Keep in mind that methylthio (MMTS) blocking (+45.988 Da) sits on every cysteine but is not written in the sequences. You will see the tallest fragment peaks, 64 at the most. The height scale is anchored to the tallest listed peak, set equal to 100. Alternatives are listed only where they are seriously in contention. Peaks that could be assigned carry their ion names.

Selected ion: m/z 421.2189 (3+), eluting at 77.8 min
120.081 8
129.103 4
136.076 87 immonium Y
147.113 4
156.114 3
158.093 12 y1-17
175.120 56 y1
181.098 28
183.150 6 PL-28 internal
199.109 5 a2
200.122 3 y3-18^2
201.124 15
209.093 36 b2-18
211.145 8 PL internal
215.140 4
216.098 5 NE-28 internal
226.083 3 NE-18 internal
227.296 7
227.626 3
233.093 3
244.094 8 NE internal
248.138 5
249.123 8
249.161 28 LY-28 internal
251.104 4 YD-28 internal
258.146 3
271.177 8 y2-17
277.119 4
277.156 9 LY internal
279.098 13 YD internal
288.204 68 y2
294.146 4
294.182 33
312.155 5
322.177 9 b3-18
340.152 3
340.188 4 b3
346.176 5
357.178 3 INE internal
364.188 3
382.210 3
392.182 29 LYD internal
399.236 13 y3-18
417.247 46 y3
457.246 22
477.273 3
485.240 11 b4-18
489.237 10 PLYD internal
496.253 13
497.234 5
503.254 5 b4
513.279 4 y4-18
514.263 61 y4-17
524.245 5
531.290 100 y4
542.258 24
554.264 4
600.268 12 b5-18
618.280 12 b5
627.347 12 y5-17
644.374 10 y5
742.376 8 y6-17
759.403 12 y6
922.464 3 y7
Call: EPLYDINELR (prob. 0.99)
Chemical formula: C56H88N14O19
Monoisotopic mass: 1260.6350 Da
Bond coverage: 7 of 9
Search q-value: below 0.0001
Neutral mass: 1260.635 Da
Order not shown by the fragments: E1-L3

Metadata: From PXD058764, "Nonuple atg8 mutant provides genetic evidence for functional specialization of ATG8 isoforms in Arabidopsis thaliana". Species: Arabidopsis thaliana. Experimental condition: strain: Col-0; material: seedlings, 7-day-old; extract: streptavidin pull-down of biotinylated proteins, on-bead trypsin digest. Enzymatic digestion was performed using trypsin. The mass spectrometer used was Orbitrap Exploris 480, with HCD as the fragmentation method.